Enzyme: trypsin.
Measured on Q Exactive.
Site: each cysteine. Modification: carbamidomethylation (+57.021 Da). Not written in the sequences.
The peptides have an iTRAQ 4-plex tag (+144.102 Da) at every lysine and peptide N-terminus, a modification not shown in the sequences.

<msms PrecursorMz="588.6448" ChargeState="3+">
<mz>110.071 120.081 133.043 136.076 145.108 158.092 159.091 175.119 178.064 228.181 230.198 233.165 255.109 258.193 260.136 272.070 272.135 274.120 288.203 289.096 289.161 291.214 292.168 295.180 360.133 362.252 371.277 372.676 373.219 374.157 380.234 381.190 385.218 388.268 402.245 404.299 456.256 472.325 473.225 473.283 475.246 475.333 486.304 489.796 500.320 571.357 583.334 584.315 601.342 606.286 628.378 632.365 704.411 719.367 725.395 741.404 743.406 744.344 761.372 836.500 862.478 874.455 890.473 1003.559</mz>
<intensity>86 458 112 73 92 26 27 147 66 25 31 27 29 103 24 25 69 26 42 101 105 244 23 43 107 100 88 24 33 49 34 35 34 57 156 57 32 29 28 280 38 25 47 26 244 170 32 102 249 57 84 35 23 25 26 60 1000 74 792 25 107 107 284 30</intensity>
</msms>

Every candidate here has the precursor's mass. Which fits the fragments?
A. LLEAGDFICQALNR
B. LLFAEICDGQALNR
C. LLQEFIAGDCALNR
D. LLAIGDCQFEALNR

Best fit: A

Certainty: 99%
Marked peaks: 743.406: b6, 761.372: y6, 120.081: imm(F), 890.473: b7, 473.283: y4, 601.342: y5, 500.320: b3, 571.357: b4, 402.245: y3, 175.119: y1, 133.043: imm(C(cam)), 874.455: y7, 360.133: internal CQA, 862.478: a7, 289.161: y2, 258.193: b1, 584.315: y5-NH3, 289.096: internal CQ, 145.108: whole tag, 371.277: b2, 628.378: b5, 744.344: y6-NH3, 272.135: y2-NH3, 381.190: y6 2+, 385.218: y3-NH3, 456.256: y4-NH3, 230.198: a1, 1003.559: b8, 472.325: a3, 158.092: y1-NH3, 725.395: b6-H2O, 274.120: internal IC, 372.676: y6-NH3 2+